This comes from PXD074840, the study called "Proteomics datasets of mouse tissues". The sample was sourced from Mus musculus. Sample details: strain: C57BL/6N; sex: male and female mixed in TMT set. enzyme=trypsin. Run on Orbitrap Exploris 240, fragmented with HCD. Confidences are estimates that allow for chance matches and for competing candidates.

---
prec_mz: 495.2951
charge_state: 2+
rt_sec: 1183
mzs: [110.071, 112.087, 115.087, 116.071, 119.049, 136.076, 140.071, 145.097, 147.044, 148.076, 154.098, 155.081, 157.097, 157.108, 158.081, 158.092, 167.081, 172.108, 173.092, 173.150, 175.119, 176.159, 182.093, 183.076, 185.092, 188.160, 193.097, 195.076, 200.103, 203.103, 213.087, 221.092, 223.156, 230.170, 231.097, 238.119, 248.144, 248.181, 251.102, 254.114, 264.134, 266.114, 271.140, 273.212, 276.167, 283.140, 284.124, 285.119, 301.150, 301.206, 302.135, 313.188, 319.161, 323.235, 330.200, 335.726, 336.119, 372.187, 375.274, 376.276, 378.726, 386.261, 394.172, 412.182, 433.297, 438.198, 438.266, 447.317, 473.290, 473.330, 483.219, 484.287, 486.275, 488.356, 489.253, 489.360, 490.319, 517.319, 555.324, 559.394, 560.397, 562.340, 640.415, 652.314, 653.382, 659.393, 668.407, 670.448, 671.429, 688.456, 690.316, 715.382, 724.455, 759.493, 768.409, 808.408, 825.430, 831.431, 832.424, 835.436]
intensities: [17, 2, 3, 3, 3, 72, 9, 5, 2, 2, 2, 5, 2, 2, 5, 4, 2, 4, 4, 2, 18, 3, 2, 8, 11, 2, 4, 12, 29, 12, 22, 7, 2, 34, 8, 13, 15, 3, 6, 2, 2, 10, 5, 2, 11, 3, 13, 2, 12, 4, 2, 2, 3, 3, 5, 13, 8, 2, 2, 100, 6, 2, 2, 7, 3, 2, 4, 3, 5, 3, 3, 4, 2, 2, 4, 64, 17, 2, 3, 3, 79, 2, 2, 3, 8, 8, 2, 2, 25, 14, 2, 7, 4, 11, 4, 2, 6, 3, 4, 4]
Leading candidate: ETAQALK[+229.1629]
Match confidence: low
Alternatives: ETAQAIK[+229.1629] (low)
I/L variants: identical fragment masses.
Precursor neutral mass: 988.576 Da
Peak annotations (top candidate): 203.103 -> a2, 213.087 -> b2-H2O, 230.170 -> intact tag, 231.097 -> b2, 271.140 -> internal AQA, 283.140 -> internal TAQ-H2O, 284.124 -> b3-H2O, 301.150 -> internal TAQ, 302.135 -> b3, 313.188 -> internal QAL, 372.187 -> internal TAQA, 376.276 -> y1, 412.182 -> b4-H2O, 483.219 -> b5-H2O, 489.360 -> y2, 560.397 -> y3, 670.448 -> y4-H2O, 671.429 -> y4-NH3, 688.456 -> y4, 759.493 -> y5